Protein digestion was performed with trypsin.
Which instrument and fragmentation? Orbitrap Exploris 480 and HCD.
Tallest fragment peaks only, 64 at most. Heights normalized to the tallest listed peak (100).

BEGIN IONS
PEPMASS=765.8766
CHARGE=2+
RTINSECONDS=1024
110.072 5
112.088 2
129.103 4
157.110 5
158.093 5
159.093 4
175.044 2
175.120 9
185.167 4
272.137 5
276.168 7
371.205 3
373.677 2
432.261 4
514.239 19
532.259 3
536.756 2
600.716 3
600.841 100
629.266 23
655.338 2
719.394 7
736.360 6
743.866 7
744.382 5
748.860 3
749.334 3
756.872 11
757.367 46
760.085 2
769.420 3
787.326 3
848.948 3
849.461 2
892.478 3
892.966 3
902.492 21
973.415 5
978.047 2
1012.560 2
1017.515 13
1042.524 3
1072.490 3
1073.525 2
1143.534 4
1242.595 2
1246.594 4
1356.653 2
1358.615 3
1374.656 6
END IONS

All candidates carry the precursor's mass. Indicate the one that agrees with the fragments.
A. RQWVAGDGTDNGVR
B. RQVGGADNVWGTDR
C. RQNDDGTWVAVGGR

C, sequence RQNDDGTWVAVGGR.

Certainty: secure, 99%
Interpreted peaks:
mz,ion
112.088,imm R-17
157.110,y_1-18
158.093,y_1-17
159.093,imm W
175.120,y_1
272.137,y_3-17
371.205,y_4-17
514.239,b_4
536.756,b_9^2
629.266,b_5
756.872,precursor-18^2
757.367,precursor-17^2
787.326,b_7
902.492,y_9
973.415,b_8
1017.515,y_10
1072.490,b_9
1143.534,b_10
1242.595,b_11
1246.594,y_12
1356.653,b_13
1374.656,y_13